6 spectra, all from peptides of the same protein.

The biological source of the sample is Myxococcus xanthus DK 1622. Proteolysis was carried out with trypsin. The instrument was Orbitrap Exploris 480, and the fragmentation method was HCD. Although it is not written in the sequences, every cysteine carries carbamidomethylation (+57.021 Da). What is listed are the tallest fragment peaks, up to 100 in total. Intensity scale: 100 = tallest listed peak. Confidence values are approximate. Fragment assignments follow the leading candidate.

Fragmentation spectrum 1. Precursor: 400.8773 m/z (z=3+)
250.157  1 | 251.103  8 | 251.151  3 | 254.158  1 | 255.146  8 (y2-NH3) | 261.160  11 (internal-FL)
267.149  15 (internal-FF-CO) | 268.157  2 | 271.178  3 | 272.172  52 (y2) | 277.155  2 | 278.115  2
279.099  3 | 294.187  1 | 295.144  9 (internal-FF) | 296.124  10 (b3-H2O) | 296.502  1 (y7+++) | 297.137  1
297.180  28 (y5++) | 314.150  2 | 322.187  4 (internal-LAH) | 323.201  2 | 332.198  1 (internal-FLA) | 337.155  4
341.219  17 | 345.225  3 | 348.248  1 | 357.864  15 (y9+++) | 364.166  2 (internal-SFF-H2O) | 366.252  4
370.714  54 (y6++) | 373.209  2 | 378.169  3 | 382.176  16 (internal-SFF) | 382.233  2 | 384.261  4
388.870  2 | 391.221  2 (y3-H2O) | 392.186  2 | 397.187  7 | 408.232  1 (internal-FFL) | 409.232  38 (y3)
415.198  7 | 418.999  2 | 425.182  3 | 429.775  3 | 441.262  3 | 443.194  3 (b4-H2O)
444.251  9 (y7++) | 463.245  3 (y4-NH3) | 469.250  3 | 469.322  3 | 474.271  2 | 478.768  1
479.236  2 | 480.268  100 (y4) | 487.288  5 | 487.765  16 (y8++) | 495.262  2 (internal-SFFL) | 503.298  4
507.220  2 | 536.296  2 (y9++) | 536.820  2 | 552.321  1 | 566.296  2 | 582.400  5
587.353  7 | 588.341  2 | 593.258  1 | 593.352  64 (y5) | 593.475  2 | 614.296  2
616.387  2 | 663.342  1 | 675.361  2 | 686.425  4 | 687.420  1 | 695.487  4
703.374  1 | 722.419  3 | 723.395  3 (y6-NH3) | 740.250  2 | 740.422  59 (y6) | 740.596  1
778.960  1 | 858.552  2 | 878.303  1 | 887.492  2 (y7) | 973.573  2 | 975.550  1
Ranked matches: {"EPSFFLAHPR": "99%"}
Likely co-fragmented peptide: GAVDYLLKPPK/3 at m/z 400.90, with y3 341.219, y5 582.400, y6 695.487, y7 858.552, y8 973.573

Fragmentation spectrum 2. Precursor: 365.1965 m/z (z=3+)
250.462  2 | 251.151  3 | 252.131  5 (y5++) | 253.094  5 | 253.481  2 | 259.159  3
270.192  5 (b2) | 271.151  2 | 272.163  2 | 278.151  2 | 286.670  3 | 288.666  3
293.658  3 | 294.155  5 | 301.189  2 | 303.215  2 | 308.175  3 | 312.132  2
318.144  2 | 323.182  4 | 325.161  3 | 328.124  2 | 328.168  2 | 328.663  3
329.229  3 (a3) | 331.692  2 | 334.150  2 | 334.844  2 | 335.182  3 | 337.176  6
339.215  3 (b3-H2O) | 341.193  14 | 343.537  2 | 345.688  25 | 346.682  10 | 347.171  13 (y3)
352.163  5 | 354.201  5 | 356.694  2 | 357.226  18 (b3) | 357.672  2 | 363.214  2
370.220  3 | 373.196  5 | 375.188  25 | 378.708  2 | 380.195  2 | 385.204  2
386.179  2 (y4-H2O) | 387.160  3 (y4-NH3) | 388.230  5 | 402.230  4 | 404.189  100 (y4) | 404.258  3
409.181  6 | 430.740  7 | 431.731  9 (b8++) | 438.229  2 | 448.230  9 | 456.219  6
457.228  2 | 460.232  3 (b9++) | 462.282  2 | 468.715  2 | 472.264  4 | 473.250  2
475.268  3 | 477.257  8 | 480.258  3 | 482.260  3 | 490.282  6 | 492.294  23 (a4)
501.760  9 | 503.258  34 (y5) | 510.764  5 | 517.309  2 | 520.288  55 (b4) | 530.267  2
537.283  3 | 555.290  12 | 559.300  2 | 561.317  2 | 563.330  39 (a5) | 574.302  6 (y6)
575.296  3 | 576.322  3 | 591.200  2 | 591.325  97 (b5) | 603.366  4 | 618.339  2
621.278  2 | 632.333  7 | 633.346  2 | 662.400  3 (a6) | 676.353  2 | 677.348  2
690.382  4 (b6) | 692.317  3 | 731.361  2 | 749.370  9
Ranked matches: {"RLSYAVGDGR": "99%"}
Likely co-fragmented peptide: NKPHVNIGTIGHVDHGK/5 at m/z 365.40, with y3 341.193, y4 456.219, b4 477.257, y5 555.290, b5 576.322, y7 749.370

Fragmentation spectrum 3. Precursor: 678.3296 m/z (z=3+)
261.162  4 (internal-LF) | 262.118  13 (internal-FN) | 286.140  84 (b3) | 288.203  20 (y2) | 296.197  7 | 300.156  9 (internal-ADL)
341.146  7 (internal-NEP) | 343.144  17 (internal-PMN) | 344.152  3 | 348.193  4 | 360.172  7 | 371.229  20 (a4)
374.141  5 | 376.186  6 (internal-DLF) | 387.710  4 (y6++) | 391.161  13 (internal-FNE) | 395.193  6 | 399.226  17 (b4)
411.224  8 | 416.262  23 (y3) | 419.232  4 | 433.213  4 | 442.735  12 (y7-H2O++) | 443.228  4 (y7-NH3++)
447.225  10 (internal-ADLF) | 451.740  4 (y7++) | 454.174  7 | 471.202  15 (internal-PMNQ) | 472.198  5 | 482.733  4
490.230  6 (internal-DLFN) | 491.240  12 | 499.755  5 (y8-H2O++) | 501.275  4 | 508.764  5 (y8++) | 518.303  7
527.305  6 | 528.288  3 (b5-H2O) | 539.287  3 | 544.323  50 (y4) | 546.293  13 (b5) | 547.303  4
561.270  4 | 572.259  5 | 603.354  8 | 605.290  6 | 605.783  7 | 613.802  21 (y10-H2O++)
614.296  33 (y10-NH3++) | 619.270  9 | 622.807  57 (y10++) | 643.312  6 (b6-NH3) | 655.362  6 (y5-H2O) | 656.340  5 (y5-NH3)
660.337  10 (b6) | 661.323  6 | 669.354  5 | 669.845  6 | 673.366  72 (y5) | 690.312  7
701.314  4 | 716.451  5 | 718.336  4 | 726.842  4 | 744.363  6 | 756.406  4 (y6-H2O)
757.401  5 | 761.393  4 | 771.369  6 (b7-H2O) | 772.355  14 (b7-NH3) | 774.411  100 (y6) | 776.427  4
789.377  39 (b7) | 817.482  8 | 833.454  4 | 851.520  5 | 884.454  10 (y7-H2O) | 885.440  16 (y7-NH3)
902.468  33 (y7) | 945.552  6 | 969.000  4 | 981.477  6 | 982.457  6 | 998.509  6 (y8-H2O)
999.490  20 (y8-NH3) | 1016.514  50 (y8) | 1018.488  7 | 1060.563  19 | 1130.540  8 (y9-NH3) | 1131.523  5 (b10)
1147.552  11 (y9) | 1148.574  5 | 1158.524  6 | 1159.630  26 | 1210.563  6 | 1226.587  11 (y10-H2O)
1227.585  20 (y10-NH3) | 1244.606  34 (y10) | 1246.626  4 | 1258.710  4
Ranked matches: {"VADLFNEPMNQTEQQLR": "99%"}

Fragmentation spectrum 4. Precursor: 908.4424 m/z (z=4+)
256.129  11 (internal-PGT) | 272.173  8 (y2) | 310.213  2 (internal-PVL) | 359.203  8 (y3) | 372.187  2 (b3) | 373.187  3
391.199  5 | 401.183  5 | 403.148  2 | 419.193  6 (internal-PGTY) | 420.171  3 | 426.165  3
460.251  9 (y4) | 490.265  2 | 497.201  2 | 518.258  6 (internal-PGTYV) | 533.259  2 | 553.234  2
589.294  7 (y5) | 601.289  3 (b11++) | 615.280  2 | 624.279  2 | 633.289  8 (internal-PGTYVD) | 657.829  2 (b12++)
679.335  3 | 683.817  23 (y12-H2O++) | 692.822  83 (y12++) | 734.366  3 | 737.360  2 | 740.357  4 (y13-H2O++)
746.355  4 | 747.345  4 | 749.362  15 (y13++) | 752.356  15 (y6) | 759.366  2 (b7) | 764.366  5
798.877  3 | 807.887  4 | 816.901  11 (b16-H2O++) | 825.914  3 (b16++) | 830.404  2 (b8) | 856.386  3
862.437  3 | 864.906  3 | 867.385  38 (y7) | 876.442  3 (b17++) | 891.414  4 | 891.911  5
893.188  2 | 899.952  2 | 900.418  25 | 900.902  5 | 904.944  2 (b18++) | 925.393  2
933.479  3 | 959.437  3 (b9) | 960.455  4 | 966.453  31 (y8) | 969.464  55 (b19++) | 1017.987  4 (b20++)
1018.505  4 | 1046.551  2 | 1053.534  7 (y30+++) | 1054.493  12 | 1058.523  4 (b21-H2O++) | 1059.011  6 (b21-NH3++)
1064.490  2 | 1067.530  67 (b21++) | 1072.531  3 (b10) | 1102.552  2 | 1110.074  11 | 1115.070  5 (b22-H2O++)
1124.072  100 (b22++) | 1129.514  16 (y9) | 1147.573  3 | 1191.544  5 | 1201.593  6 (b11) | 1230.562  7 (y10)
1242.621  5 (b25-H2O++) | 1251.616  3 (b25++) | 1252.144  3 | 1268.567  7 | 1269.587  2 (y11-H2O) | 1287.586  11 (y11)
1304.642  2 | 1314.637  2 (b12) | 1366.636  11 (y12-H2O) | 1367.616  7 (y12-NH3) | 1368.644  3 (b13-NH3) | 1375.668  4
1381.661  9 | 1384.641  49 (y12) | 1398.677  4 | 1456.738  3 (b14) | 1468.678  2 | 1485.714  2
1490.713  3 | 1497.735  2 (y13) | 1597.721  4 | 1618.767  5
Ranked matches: {"KQDTTGQAEIELAAGHTGEPVLPGTYVDYETSPR": "99%"}

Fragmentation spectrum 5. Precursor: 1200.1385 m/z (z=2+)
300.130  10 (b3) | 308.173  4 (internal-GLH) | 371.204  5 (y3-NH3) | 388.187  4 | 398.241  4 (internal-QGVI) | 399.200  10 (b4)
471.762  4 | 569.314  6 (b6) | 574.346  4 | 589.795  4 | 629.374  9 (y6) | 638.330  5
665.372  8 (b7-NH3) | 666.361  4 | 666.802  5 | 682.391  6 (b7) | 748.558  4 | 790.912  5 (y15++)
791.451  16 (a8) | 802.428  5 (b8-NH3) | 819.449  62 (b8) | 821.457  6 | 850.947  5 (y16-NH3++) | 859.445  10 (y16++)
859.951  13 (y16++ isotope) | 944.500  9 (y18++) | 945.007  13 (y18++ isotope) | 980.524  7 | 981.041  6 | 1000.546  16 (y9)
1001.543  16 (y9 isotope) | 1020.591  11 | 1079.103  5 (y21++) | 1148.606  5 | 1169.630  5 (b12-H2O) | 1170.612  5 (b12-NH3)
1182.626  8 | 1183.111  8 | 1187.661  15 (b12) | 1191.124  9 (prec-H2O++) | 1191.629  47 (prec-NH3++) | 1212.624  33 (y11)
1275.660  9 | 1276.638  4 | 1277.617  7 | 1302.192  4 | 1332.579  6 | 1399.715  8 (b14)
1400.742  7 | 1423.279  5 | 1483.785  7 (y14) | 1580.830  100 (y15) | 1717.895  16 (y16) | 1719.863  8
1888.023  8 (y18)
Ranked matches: {"NQGVIGLHPGTIPDEIEAGLNVR": "99%"}

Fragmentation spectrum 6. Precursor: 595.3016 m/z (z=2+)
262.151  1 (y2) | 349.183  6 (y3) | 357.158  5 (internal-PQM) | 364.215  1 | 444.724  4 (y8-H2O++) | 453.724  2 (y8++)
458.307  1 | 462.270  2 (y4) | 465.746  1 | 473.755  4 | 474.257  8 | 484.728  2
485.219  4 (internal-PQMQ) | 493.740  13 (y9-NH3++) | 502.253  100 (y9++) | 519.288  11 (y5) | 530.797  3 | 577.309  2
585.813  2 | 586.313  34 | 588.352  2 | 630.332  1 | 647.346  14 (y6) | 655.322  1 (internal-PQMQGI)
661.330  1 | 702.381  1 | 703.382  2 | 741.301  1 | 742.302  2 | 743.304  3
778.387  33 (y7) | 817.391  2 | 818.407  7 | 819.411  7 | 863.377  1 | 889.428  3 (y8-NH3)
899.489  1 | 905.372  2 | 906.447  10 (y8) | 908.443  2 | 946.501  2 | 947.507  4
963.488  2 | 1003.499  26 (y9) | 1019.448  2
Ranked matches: {"SVPQMQGISSR": "99%"}

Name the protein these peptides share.
Cyclic nucleotide-binding domain protein (MXAN_6248, Q1CYZ6).

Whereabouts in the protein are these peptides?
SVPQMQGISSR (32-42), RLSYAVGDGR (63-72), KQDTTGQAEIELAAGHTGEPVLPGTYVDYETSPR (219-252), VADLFNEPMNQTEQQLR (269-285), EPSFFLAHPR (339-348), NQGVIGLHPGTIPDEIEAGLNVR (407-429).

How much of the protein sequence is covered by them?
Covered residues: 105/469 (22%).